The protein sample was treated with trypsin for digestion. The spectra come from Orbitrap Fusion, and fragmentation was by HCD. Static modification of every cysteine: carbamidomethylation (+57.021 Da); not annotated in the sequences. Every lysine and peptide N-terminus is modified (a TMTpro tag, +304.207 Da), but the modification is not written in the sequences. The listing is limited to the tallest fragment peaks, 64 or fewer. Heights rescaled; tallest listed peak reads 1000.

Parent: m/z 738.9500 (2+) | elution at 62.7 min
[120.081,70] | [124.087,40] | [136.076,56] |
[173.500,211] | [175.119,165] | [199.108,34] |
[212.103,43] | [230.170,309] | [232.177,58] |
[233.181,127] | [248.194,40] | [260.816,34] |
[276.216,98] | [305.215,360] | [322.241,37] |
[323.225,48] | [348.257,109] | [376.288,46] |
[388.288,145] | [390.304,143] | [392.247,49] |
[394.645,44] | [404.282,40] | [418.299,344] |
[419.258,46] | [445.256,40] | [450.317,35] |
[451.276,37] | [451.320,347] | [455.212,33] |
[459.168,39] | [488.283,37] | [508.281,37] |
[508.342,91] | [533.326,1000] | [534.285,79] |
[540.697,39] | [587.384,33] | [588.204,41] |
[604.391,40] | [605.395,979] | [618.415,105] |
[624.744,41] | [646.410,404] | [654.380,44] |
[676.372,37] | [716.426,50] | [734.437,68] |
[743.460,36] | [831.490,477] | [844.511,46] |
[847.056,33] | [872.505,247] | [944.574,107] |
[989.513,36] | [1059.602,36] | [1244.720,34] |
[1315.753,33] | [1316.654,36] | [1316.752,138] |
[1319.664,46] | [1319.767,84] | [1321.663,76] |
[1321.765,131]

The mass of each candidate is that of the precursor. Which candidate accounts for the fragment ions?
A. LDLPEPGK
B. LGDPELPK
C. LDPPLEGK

Choose A, LDLPEPGK.

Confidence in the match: 0.99
Interpreted peaks: 533.326 b2+, 605.395 y3+, 831.490 y5+, 646.410 b3+, 305.215 tag ion, 451.320 y1+, 418.299 b1+, 872.505 b5+, 390.304 a1+, 944.574 y6+, 618.415 a3+, 508.342 y2+, 734.437 y4+, 716.426 y4-H2O+, 844.511 a5+, 1059.602 y7+, 743.460 b4+, 455.212 internal-DLPE, 587.384 y3-H2O+